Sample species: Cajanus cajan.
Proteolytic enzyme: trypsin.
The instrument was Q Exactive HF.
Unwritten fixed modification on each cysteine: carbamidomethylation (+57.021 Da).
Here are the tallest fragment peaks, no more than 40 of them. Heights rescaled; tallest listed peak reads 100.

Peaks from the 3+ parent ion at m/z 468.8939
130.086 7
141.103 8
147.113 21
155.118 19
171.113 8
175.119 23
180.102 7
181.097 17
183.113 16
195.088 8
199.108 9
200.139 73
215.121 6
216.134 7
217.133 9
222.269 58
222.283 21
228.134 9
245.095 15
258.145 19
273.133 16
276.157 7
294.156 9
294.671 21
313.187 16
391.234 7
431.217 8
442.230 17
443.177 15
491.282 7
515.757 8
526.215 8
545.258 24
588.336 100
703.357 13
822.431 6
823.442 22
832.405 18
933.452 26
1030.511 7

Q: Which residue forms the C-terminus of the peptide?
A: Lysine, symbol K.

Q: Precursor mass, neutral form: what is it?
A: Result 1403.660 Da; calc: (m/z − 1.00728) × 3.

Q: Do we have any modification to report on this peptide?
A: Affirmative: oxidation on M3.

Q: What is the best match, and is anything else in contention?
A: NIM[Oxidation]PTEDPSKEK [firm, 99%]

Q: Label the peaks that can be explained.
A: y5+ at 588.336, a2+ at 200.139, y8+ at 933.452, y5++ at 294.671, y1+ at 147.113, y2-H2O+ at 258.145, y7+ at 832.405, internal PT-H2O at 181.097, internal PSKE at 442.230, internal PSK at 313.187, internal PTED at 443.177, internal M[Oxidation]P at 245.095, y6+ at 703.357, internal PT at 199.108, b2+ at 228.134, internal PT-CO at 171.113, y9++ at 515.757, y4+ at 491.282, internal SK at 216.134, y2+ at 276.157, y9+ at 1030.511, y1-NH3+ at 130.086
Likely also present: HGVHNPFK/2 at m/z 468.25, with b2+ at 195.088, b3+ at 294.156, y3+ at 391.234, b4+ at 431.217, b5+ at 545.258